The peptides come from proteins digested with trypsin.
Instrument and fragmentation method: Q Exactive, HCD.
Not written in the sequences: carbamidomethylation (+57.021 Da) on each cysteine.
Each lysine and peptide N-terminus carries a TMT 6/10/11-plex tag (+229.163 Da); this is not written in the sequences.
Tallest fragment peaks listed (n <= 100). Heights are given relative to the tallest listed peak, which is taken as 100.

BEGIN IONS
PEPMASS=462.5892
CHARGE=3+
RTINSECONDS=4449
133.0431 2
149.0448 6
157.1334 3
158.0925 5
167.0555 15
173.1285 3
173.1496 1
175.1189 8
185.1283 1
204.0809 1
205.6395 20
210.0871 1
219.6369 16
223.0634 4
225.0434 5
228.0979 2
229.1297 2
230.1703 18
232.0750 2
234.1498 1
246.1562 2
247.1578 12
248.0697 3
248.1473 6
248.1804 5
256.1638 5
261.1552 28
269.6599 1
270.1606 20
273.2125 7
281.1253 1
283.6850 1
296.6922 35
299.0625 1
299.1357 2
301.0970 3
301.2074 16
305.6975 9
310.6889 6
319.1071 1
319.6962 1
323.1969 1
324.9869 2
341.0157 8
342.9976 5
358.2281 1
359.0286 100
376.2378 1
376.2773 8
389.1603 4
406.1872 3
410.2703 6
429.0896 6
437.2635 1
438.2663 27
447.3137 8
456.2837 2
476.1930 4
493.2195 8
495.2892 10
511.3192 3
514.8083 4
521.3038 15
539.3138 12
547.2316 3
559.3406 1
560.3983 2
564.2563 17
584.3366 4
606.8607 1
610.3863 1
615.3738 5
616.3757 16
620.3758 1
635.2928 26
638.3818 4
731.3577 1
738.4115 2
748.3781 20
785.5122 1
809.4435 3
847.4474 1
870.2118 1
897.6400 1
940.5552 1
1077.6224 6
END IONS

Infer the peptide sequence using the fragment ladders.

Precursor at m/z 462.5892 and 3+, hence neutral mass 1384.746 Da.

y ladder (C-terminus first), start = water + proton (19.018):
y1 175.1189: +156.1011 = R
y2 246.1562: +71.0373 = A
y3 406.1872: +160.0310 = C(+57.02)
y4 493.2195: +87.0323 = S
y5 564.2563: +71.0368 = A
y6 635.2928: +71.0365 = A
y7 748.3781: +113.0853 = L/I
y8 847.4474: +99.0693 = V
Difference between MH+ and the last y ion: 538.31 = a gap (residues unknown)

Reading from the N-terminal end, the b series starts at a proton (1.007):
b1 301.2074: +300.2001 = A with the terminal +229.16
b2 438.2663: +137.0589 = H
b3 539.3138: +101.0475 = T
b4 638.3818: +99.0680 = V

Match = AHTVLAASCAR, mass (calc.) = 1384.745 Da. Note that the steps do not separate L from I.

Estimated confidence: 99%
Assigned peaks: imm(C(cam)) (133.0431), internal LA-CO (157.1334), y1-NH3 (158.0925), y1 (175.1189), internal LA (185.1283), internal CA-CO (204.0809), b2++ (219.6369), y2-NH3 (229.1297), tag ion (230.1703), internal CA (232.0750), y2 (246.1562), internal SC (248.0697), internal LAA (256.1638), b3-H2O++ (261.1552), b3++ (270.1606), a1 (273.2125), internal ASC-H2O (301.0970), b1 (301.2074), b4-H2O++ (310.6889), internal ASC (319.1071), b4++ (319.6962), b5++ (376.2378), y3-NH3 (389.1603), y3 (406.1872), a2 (410.2703), b2 (438.2663), y4-NH3 (476.1930), y4 (493.2195), a3 (511.3192), b3-H2O (521.3038), b3 (539.3138), y5-NH3 (547.2316), y5 (564.2563), a4 (610.3863), b4-H2O (620.3758), y6 (635.2928), b4 (638.3818), y7-NH3 (731.3577), y7 (748.3781), y8 (847.4474)